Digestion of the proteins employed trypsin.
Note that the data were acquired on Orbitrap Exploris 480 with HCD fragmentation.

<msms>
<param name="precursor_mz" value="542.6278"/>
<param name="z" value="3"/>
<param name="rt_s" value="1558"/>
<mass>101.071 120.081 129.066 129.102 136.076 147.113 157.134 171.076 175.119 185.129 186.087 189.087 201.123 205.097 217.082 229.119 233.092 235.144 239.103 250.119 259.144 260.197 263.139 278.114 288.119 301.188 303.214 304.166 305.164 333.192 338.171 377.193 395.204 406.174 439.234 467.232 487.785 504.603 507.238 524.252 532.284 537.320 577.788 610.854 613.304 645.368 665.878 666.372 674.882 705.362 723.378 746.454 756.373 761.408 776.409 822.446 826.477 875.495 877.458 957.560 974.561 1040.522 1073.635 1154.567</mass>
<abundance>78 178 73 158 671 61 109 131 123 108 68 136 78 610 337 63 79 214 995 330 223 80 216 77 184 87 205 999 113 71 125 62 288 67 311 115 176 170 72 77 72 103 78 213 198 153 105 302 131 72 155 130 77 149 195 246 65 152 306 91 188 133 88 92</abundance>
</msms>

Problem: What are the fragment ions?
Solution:
Y immonium	136.076
a2	250.119
y11-NH3++	666.372
y10++	610.854
y2	303.214
y8	974.561
F immonium	120.081
y8++	487.785
y7	875.495
y11++	674.882
y6	746.454
y1	175.119
y11-H2O++	665.878
y9++	537.320
y9	1073.635
Q immonium	101.071
b2	278.114
b3	406.174

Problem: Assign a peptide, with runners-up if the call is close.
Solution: NYQFVVESLDKKR
Certainty: high, 99%
Lower-ranked matches: none found

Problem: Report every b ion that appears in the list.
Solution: b2 and b3.

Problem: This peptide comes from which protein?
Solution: Gliding motility-associated protein GldE (Celly_1025, F0RE92, Cellulophaga lytica), residues 419 to 431.